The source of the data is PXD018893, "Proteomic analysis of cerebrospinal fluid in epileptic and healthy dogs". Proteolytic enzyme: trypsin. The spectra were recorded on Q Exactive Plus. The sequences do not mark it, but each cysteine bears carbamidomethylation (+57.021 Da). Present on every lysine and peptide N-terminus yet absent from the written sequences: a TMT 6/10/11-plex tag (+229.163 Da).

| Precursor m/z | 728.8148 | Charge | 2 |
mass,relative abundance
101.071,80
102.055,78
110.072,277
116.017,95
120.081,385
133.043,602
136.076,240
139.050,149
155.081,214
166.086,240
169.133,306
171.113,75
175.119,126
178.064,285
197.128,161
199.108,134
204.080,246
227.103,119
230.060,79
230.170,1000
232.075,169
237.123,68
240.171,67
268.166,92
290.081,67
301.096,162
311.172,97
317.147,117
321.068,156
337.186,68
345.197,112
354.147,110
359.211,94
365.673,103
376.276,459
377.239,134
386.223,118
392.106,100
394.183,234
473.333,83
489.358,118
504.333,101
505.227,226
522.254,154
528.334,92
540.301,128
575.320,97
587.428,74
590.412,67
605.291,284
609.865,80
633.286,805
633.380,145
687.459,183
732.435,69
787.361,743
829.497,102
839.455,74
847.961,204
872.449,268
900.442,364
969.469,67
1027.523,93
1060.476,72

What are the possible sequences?
DCQPGLCCAF
Confidence: 99%
Competing matches: nothing close

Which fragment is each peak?
166.09: y1
237.12: y2
345.20: b1
505.23: b2
633.29: b3
787.36: b5
900.44: b6
1060.48: b7
605.29: a3
872.45: a6
268.17: int(PGL)
392.11: int(CCA)
101.07: imm Q
120.08: imm F
133.04: imm C(cam)
230.17: tag ion

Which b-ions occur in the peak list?
b1, b2, b3, b5, b6 and b7.